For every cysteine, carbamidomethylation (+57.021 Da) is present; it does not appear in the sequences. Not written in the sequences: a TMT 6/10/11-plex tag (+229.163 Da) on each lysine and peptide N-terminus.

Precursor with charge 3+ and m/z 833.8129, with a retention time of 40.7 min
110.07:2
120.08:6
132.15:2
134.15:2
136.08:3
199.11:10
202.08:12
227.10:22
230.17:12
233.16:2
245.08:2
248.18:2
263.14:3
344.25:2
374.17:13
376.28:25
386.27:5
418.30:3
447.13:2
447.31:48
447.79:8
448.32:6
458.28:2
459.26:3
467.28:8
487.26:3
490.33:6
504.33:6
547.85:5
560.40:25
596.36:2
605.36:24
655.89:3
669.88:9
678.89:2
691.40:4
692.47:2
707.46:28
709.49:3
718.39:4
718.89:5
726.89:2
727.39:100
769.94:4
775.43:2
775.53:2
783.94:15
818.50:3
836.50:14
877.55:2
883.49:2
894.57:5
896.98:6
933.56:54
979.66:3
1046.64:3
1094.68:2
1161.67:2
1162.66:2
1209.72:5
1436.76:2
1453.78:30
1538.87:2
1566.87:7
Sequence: RPLIANISDEDLPEFIAK, near certain
Modifications: only the fixed ones
Monoisotopic mass: 2498.4150 Da
Matched intensity: 88%
Cleavages seen: 14 of 17
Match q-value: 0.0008
Protein: Shikimate kinase (aroK, A0A4U8VPM9)
Observed mass: 2498.417 Da
Order not fixed by the main ion series: P2-I4, A5-N6
Marked peaks:
* 120.08 = F immonium
* 199.11 = int PE-CO
* 227.10 = int PE
* 230.17 = intact tag
* 245.08 = int DE
* 374.17 = int PEF
* 376.28 = y1+
* 386.27 = b1+
* 447.13 = int SDED
* 447.31 = y2+
* 447.79 = b6++
* 458.28 = y6-H2O++
* 467.28 = y6++
* 487.26 = int LPEF
* 504.33 = b7++
* 547.85 = b8++
* 560.40 = y3+
* 596.36 = b9-H2O++
* 605.36 = b9++
* 669.88 = b10++
* 692.47 = b4-NH3+
* 707.46 = y4+
* 709.49 = b4+
* 718.39 = b11-H2O++
* 718.89 = b11-NH3++
* 727.39 = b11++
* 775.43 = b12-NH3++
* 783.94 = b12++
* 818.50 = y5-H2O+
* 836.50 = y5+
* 877.55 = b6-NH3+
* 894.57 = b6+
* 896.98 = b14++
* 933.56 = y6+
* 1046.64 = y7+
* 1094.68 = b8+
* 1161.67 = y8+
* 1209.72 = b9+
* 1436.76 = b11-NH3+
* 1453.78 = b11+
* 1538.87 = a12+
* 1566.87 = b12+

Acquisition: organism=Chryseobacterium sp. P567. Experimental condition: strain: WX1; material: cells; time: 24 h; medium: doxycycline degradation medium. The enzyme used for digestion was trypsin. The instrument was Orbitrap Exploris 480, and the fragmentation method was HCD.